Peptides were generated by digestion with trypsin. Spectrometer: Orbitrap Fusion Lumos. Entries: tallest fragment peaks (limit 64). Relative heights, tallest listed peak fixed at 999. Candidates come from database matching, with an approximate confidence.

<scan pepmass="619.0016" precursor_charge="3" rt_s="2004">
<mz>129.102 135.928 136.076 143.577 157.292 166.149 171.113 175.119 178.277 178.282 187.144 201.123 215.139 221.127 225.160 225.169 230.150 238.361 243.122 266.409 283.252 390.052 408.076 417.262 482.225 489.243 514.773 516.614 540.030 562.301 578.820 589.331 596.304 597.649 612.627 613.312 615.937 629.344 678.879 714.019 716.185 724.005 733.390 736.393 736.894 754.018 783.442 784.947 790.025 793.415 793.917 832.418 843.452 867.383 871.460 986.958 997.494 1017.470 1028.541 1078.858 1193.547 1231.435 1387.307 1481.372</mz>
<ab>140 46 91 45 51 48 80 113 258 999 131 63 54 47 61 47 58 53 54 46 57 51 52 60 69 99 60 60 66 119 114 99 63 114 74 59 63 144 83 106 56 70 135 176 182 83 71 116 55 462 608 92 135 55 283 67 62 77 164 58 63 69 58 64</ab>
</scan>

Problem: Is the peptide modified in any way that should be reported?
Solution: None to report.

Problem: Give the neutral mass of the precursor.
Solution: In daltons, 1853.983, from (m/z − 1.00728) × 3.

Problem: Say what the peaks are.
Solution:
129.102	y1-H2O
171.113	b2
482.225	b5-NH3
514.773	y10(2+)
562.301	y16(3+)
578.820	y11(2+)
589.331	y6
629.344	y12(2+)
678.879	y13(2+)
736.393	y14(2+)
736.894	y14(2+)+i
793.415	y15(2+)
793.917	y15(2+)+i
832.418	y8
871.460	y17(2+)
1028.541	y10

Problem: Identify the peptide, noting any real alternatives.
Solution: LGVNDVTKPVNELSGGQK
Chance of being right: 99%